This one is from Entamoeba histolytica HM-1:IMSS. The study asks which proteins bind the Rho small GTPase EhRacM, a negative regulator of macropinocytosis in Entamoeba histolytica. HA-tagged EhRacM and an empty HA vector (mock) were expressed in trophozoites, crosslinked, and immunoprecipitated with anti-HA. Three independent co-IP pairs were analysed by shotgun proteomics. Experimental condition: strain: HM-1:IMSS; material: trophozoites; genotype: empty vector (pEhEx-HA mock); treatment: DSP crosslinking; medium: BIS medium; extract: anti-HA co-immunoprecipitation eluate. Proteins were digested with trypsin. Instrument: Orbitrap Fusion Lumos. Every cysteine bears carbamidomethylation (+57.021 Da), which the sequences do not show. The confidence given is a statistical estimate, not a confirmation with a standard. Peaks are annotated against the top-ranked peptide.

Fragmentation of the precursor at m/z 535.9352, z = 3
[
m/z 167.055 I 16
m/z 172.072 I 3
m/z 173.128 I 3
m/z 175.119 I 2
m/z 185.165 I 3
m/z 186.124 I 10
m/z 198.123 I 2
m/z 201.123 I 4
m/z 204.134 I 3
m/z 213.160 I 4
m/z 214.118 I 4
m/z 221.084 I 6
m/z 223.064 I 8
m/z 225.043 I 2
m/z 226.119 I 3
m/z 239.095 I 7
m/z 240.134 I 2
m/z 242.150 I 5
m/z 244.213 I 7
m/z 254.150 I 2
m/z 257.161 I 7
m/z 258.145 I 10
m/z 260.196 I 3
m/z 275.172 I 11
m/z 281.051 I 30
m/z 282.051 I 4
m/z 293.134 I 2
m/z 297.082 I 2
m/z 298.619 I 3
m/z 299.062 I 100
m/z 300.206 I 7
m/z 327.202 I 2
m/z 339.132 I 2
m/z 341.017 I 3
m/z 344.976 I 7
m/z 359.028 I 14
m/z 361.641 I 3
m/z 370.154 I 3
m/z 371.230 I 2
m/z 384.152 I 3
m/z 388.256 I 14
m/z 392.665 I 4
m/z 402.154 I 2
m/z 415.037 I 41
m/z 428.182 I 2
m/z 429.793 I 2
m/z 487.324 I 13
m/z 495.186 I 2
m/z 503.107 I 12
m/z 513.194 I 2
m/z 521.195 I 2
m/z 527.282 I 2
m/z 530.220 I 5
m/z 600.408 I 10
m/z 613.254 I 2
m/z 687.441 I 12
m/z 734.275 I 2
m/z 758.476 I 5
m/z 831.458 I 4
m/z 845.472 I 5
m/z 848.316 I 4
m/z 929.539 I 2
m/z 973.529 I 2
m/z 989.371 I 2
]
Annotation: 186.12 [b(2)], 257.16 [y(2)-H2O], 258.15 [y(2)-NH3], 275.17 [y(2)], 339.13 [b(6)²⁺], 371.23 [y(3)-NH3], 388.26 [y(3)], 487.32 [y(4)], 495.19 [b(10)-NH3²⁺], 513.19 [b(5)-NH3], 530.22 [b(5)], 600.41 [y(5)], 613.25 [b(6)-CH4SO], 687.44 [y(6)], 734.28 [b(7)], 758.48 [y(7)], 848.32 [b(8)], 929.54 [y(9)], 989.37 [b(10)-NH3]
Rank 1: GKDDNM(ox)GNASLVIQK
Reliability: 0.99
Calculated mass: 1604.7828 Da; Taxon: Entamoeba histolytica; Order taken from the database: G1-K2, D3-N5, Q14-K15